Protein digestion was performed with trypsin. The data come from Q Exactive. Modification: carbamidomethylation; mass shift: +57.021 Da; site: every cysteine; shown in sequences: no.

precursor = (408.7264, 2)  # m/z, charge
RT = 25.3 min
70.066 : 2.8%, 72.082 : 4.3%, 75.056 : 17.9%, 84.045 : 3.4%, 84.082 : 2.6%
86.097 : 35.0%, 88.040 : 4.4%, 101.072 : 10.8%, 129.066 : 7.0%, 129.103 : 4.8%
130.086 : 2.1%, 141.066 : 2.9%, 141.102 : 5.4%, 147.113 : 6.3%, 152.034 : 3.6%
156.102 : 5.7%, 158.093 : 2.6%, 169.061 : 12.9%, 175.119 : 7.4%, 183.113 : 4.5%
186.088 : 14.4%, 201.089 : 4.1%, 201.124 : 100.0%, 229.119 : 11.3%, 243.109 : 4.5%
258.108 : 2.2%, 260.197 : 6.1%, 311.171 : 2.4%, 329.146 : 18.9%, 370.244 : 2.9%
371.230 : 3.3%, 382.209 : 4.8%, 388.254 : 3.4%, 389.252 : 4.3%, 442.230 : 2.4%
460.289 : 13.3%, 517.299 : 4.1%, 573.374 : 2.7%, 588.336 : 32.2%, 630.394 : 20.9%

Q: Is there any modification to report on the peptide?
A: No modification to report.

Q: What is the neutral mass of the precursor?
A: In daltons, 815.438, from (m/z − 1.00728) × 2.

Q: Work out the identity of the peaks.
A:
147.113,y1 +K
260.197,y2 +I
388.254,y3 +Q
517.299,y4 +E
588.336,y5 +A
229.119,b2 +DI
129.103,y1-H2O
130.086,y1-NH3
370.244,y3-H2O
371.230,y3-NH3
88.040,a1
201.124,a2
201.089,int AE
258.108,int EQ
329.146,int AEQ
442.230,int IAEQ
84.045,imm E-H2O
84.082,imm K-NH3
86.097,imm L/I
101.072,imm Q

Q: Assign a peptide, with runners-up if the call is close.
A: {"DIAEQIK": 0.99}
Probably co-isolated: GQGIATLR (2+, m/z 408.24): y1 175.119, b2 186.088, b3 243.109, y3 389.252, y4 460.289, y5 573.374, y6 630.394